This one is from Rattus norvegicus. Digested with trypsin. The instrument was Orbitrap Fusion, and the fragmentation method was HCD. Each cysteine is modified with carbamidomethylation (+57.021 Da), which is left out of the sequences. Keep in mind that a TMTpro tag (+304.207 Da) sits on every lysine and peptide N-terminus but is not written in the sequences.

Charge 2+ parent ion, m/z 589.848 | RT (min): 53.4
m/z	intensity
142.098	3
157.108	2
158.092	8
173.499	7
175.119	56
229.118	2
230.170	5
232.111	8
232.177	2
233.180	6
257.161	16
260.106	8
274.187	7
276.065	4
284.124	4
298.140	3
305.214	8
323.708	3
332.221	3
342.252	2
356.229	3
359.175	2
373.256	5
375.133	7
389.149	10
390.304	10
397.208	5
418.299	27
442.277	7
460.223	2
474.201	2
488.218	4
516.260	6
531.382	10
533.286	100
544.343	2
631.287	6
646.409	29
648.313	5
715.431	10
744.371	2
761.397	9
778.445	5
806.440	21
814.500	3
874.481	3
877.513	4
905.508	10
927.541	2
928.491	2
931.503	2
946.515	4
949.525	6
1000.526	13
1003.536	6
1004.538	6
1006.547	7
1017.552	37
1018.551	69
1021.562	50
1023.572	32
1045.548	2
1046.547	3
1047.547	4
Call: LLDCVVR, probability 0.60; or IIDCVVR, probability 0.40
Fragment annotation for the leading candidate: 175.119 is y1; 274.187 is y2; 373.256 is y3; 533.286 is y4; 648.313 is y5; 761.397 is y6; 418.299 is b1; 531.382 is b2; 646.409 is b3; 806.440 is b4; 905.508 is b5; 157.108 is y1-H2O; 158.092 is y1-NH3; 257.161 is y2-NH3; 356.229 is y3-NH3; 516.260 is y4-NH3; 631.287 is y5-NH3; 744.371 is y6-NH3; 390.304 is a1; 778.445 is a4; 877.513 is a5; 229.118 is int(LD); 232.111 is int(CV-CO); 260.106 is int(CV); 276.065 is int(DC); 359.175 is int(CVV); 375.133 is int(DCV); 389.149 is int(LDC); 474.201 is int(DCVV); 488.218 is int(LDCV); 305.214 is intact tag